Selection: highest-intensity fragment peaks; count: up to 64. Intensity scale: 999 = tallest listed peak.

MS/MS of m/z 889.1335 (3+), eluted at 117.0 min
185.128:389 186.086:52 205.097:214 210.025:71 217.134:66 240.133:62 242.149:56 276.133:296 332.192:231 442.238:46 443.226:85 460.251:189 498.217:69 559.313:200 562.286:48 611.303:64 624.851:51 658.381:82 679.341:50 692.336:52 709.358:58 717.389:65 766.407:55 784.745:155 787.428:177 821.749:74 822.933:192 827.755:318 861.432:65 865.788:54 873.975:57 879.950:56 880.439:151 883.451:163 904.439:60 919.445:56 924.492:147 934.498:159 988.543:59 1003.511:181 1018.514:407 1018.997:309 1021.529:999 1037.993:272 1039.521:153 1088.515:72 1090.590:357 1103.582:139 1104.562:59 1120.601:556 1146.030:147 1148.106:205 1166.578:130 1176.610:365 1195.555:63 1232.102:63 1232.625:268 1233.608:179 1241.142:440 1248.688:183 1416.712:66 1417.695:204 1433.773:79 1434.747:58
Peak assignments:
- y3 +GQK, 332.192
- y4 +Q, 460.251
- y5 +V, 559.313
- y6 +V, 658.381
- y7 +E, 787.428
- y8 +F, 934.498
- y9 +S, 1021.529
- y10 +V, 1120.601
- y11 +K, 1248.688
- y11^2, 624.851
- y13 +GQ, 1433.773
- y13^2, 717.389
- y16^2 +LAE, 873.975
- y17^2 +T, 924.492
- y18^2 +K, 988.543
- y20^2 +GF, 1090.590
- y21^2 +N[Deamidated], 1148.106
- y22^2 +G, 1176.610
- y22^3, 784.745
- y23^2 +E, 1241.142
- y23^3, 827.755
- b2 +AI, 185.128
- b9, 919.445
- b11 +LA, 1103.582
- b12 +E, 1232.625
- b14 +GQ, 1417.695
- b14^2, 709.358
- b16^2 +KV, 822.933
- y4-H2O, 442.238
- y4-NH3, 443.226
- y9-H2O, 1003.511
- prec-NH3^3, 883.451
- internal GQ, 186.086
- internal GF, 205.097
Sequence: AIEGN[Deamidated]GFKTLAEGQKVSFEVVQGQK
Posterior probability: 99%
Mods: deamidation on N5
Share of listed intensity explained: 68%
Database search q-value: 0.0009
Protein: Probable cold-shock protein (PA0456, Q9I662)
Location: 34-58

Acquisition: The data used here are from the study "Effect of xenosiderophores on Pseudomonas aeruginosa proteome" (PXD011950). The analysed material came from Pseudomonas aeruginosa PAO1. Cells lysed by sonication; protein precipitated with ammonium acetate in methanol, reduced, alkylated and digested with trypsin; nanoLC-MS/MS on an EASY-nLC 1000 with a Q Exactive Plus, label-free shotgun proteomics. Recorded for this sample: strain: PAO1; material: cell lysate; medium: iron-starvation medium. Digestion: trypsin.